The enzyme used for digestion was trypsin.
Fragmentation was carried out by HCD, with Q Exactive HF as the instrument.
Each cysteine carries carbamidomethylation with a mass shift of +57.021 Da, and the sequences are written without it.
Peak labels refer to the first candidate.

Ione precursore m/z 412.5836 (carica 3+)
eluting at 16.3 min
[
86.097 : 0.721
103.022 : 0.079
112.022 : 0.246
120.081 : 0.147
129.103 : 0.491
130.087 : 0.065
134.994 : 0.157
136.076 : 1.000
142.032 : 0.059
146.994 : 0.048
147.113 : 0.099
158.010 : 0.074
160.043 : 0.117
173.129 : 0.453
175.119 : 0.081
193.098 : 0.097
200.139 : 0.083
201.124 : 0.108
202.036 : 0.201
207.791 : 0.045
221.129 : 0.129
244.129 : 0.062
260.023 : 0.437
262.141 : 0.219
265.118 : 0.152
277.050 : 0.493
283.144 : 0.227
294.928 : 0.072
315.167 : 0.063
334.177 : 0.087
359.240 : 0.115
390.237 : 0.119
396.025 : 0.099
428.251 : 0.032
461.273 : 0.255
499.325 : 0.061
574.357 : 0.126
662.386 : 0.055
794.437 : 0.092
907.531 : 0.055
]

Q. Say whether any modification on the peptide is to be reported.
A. No, there is none to report.

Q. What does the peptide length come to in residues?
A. 11 residues in total.

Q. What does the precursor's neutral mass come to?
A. The expression (m/z − 1.00728) × 3 evaluates to 1234.729 Da.

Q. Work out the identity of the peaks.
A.
- y1, 147.113
- y2, 262.141
- y3, 390.237
- y4, 461.273
- y5, 574.357
- y7, 794.437
- y8, 907.531
- b5, 499.325
- b6, 662.386
- y1-H2O, 129.103
- y1-NH3, 130.087
- y2-H2O, 244.129
- internal SI-CO, 173.129
- internal AK, 200.139
- internal SI, 201.124
- internal AKD, 315.167
- internal LGY, 334.177
- internal LAKD, 428.251
- imm(L/I), 86.097
- imm(Y), 136.076

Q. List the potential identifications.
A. KSILGYLAKDK
Est. probability: 99%